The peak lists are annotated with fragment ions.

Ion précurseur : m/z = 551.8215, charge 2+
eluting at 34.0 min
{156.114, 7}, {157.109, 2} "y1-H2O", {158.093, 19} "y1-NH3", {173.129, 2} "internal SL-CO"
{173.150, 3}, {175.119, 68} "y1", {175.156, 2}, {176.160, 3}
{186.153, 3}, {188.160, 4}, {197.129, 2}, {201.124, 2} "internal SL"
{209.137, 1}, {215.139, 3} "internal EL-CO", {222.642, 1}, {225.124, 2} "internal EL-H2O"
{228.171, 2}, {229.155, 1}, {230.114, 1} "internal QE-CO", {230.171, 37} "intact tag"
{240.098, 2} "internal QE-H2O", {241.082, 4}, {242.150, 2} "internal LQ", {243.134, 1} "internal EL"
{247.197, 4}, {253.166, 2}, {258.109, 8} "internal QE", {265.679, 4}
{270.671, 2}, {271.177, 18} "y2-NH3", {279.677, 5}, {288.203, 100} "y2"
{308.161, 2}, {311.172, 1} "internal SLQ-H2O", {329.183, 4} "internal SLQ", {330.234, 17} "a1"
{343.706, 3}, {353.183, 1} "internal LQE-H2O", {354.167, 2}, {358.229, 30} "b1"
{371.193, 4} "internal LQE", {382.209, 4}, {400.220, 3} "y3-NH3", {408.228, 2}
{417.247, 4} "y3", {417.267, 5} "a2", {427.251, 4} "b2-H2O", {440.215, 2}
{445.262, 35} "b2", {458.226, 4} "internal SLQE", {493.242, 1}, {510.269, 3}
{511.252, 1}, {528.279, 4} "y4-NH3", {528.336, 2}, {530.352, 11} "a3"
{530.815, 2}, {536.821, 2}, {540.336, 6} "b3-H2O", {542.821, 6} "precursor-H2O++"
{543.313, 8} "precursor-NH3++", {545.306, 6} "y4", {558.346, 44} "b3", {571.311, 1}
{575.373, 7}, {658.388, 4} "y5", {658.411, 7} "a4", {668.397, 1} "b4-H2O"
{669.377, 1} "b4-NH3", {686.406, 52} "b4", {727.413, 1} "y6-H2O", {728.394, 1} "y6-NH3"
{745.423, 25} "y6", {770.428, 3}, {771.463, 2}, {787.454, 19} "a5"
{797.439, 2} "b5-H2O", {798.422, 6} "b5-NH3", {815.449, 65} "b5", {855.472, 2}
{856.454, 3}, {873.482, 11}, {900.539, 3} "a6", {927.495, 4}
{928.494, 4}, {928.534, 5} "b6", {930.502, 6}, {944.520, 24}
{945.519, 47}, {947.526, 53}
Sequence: [+229.1629]-QSLQELR
Estimated confidence: fairly confident, 90%
Could also be: none close
Formula: C44[13C]4H84N13[15N]O15
Calculated mass: 1101.6345 Da
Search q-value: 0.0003
Measured neutral mass: 1101.628 Da

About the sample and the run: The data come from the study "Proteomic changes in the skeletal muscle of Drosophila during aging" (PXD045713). Source species: Drosophila melanogaster. Conditions of this sample: run type: fraction series; strain: w1118; material: thorax (skeletal muscle), male; mixed conditions: age 1 week and 8 weeks; fraction: 12. The enzyme used for digestion was trypsin. MS/MS on Orbitrap Fusion, fragmentation by HCD.